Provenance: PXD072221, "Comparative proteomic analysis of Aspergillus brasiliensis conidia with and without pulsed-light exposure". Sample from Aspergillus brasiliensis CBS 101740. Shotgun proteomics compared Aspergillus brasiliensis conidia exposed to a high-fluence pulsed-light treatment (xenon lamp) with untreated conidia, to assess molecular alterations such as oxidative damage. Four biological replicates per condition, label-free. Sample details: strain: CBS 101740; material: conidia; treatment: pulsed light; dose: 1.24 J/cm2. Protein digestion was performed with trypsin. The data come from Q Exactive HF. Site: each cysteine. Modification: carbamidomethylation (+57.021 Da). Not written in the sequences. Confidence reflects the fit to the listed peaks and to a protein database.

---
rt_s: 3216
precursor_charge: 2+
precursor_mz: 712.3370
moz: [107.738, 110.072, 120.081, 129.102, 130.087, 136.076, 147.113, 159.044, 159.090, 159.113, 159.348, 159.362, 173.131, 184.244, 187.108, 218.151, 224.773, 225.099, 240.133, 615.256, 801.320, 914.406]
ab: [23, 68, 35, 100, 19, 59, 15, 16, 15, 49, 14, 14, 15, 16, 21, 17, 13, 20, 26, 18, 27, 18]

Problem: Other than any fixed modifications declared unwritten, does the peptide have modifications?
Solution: Nope.

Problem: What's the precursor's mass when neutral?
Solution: The m/z less the proton mass (1.00728), all multiplied by 2, is 1422.659 Da.

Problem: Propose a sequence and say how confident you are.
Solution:
  HSQFDWIYEKA (firm)

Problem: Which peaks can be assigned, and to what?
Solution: 110.072 = imm H; 136.076 = imm Y; 120.081 = imm F; 225.099 = b_2; 615.256 = b_5; 914.406 = b_7; 218.151 = y_2; 159.090 = imm W

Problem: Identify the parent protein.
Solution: Nucleoside diphosphate kinase (ASPBRDRAFT_57053, A0A1L9UCF2), residues 143 to 153.

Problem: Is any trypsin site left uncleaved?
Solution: 1, C-terminal to K10.

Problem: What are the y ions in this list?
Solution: y2.

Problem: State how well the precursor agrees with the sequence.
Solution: The error is +1.8 ppm relative to the theoretical m/z of 712.3357.